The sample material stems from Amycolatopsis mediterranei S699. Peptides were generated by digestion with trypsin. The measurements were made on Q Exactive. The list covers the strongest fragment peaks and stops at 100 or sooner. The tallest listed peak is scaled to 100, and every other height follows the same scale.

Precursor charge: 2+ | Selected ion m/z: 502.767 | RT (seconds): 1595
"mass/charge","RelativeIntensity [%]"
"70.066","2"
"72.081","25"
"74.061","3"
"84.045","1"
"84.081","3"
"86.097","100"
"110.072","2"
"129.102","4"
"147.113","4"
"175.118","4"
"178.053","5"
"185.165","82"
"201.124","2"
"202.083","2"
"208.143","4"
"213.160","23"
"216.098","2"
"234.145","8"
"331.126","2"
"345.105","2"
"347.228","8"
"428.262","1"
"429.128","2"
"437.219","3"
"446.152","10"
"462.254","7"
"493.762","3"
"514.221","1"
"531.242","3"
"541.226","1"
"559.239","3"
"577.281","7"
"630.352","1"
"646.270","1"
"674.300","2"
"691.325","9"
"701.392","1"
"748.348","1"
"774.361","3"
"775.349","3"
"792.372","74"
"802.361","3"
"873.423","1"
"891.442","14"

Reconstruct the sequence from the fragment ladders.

With m/z 502.767 and charge 2+, the precursor has a neutral mass of 1003.519 Da.

Reading the y ions from the C-terminus, with water plus a proton (19.018) as the start:
y1 147.113: +128.095 = K
y2 234.145: +87.032 = S
y3 347.228: +113.083 = L/I
y4 462.254: +115.026 = D
y5 577.281: +115.027 = D
y6 691.325: +114.044 = N
y7 792.372: +101.047 = T
y8 891.442: +99.070 = V
From the final y ion to the full peptide (MH+): 113.08 = L/I

Assigned peptide IVTNDDLSK, theoretical mass 1003.519 Da. The steps do not tell L from I, so the letters chosen there are not shown by the ladders.

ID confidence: secure
Fragment annotation: Imm-V at 72.081; Imm-T at 74.061; Imm-K-NH3 at 84.081; Imm-L/I at 86.097; y1-H2O at 129.102; y1 at 147.113; a2 at 185.165; int(VT) at 201.124; b2 at 213.160; int(TN) at 216.098; y2 at 234.145; int(TND) at 331.126; int(NDD) at 345.105; y3 at 347.228; y8-H2O^2+ at 437.219; int(TNDD) at 446.152; y4 at 462.254; prec-H2O^2+ at 493.762; y5 at 577.281; y6-NH3 at 674.300; y6 at 691.325; y7-H2O at 774.361; y7-NH3 at 775.349; y7 at 792.372; y8-H2O at 873.423; y8 at 891.442